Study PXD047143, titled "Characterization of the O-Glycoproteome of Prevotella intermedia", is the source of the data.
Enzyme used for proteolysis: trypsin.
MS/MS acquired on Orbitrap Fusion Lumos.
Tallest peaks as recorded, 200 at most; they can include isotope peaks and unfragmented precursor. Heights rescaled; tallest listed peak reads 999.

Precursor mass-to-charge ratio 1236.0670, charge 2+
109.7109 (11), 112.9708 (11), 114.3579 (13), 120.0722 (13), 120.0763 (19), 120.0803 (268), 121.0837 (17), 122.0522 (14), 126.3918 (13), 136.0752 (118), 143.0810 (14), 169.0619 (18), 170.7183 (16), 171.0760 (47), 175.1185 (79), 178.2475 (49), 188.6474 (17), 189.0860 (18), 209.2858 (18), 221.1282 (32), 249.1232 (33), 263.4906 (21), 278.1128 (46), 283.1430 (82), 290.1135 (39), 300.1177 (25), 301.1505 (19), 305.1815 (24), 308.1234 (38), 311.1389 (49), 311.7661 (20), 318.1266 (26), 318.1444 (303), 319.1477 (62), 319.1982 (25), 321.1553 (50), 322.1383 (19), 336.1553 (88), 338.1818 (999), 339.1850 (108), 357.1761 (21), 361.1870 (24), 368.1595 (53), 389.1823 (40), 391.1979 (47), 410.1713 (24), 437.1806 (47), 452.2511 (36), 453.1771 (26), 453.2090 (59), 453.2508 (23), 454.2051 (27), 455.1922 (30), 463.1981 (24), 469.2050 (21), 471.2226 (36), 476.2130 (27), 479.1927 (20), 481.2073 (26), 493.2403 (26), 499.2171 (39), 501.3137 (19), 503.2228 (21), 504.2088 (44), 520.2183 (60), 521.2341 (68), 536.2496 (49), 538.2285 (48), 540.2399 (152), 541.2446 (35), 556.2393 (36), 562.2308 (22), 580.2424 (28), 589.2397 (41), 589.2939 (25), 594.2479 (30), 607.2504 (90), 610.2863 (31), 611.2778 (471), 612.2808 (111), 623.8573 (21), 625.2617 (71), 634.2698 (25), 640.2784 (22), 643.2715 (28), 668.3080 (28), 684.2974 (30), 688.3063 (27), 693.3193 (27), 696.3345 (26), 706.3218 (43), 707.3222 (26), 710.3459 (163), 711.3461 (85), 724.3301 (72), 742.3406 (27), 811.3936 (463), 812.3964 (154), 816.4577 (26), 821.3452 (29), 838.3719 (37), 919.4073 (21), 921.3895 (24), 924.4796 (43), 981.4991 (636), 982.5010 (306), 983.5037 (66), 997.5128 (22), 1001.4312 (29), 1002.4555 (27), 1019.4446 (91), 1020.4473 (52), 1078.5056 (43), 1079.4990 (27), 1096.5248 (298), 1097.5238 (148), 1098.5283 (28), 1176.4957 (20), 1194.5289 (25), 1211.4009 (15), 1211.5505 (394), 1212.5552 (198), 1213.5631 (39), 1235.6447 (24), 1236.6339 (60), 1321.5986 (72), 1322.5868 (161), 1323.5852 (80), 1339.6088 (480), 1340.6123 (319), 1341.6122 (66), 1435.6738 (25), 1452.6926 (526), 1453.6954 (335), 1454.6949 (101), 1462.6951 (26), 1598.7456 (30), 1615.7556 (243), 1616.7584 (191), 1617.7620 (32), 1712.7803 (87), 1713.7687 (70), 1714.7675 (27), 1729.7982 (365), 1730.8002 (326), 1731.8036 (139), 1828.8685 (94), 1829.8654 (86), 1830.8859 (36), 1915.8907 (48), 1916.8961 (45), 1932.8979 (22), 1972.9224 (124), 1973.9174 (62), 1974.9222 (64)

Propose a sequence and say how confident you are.
STFYGSVNYLQDDGITVASDYR - 99%

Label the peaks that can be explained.
338.1818 -> y2; 981.4991 -> y9; 1452.6926 -> y13; 1339.6088 -> y12; 611.2778 -> y5; 811.3936 -> y7; 1211.5505 -> y11; 1729.7982 -> y15; 1453.6954 -> y13 13C; 1730.8002 -> y15 13C; 1340.6123 -> y12 13C; 982.5010 -> y9 13C; 318.1444 -> b3-H2O; 1096.5248 -> y10; 120.0803 -> F immonium; 1615.7556 -> y14; 1212.5552 -> y11 13C; 1616.7584 -> y14 13C; 710.3459 -> y6; 1322.5868 -> y12-NH3; 812.3964 -> y7 13C; 540.2399 -> y4; 1097.5238 -> y10 13C; 1731.8036 -> y15 13C2; 1972.9224 -> y18; 136.0752 -> Y immonium; 612.2808 -> y5 13C; 339.1850 -> y2 13C; 1454.6949 -> y13 13C2; 1828.8685 -> y16; 1019.4446 -> b9; 336.1553 -> b3; 1712.7803 -> y15-NH3; 1829.8654 -> y16 13C; 711.3461 -> y6 13C; 283.1430 -> int. FY-CO; 1323.5852 -> y12-NH3 13C; 175.1185 -> y1; 724.3301 -> b7-H2O; 1321.5986 -> y12-H2O; 625.2617 -> b6-H2O; 1341.6122 -> y12 13C2; 983.5037 -> y9 13C2; 1974.9222 -> y18 13C2; 319.1477 -> b3-H2O 13C; 1973.9174 -> y18 13C; 453.2090 -> y3; 368.1595 -> int. FYG; 1020.4473 -> b9 13C; 321.1553 -> y2-NH3; 311.1389 -> int. FY; 538.2285 -> b5-H2O; 1915.8907 -> y17; 391.1979 -> int. NYL; 171.0760 -> b2-H2O; 278.1128 -> int. NY; 1916.8961 -> y17 13C; 924.4796 -> y8; 1078.5056 -> y10-H2O; 290.1135 -> int. YGS-H2O; 499.2171 -> b4; 1213.5631 -> y11 13C2; 308.1234 -> int. YGS; 838.3719 -> b8-H2O; 556.2393 -> b5; 471.2226 -> a4; 541.2446 -> y4 13C; 249.1232 -> int. TF; 1617.7620 -> y14 13C2; 221.1282 -> int. TF-CO; 594.2479 -> y5-NH3; 455.1922 -> int. FYGS; 1001.4312 -> b9-H2O; 643.2715 -> b6; 1098.5283 -> y10 13C2; 693.3193 -> y6-NH3; 742.3406 -> b7; 481.2073 -> b4-H2O; 1435.6738 -> y13-NH3; 1194.5289 -> y11-NH3; 357.1761 -> int. LQD; 469.2050 -> int. TFYG; 301.1505 -> int. SVN; 189.0860 -> b2; 121.0837 -> F immonium 13C

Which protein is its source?
SusC/RagA family protein (CTM46_02920, A0A2D3LIW4), residues 370 to 391 (not unique: other genes encoding it, 3).

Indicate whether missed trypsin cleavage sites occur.
No, none.

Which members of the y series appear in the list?
y1, y2, y3, y4, y5, y6, y7, y8, y9, y10, y11, y12, y13, y14, y15, y16, y17 and y18.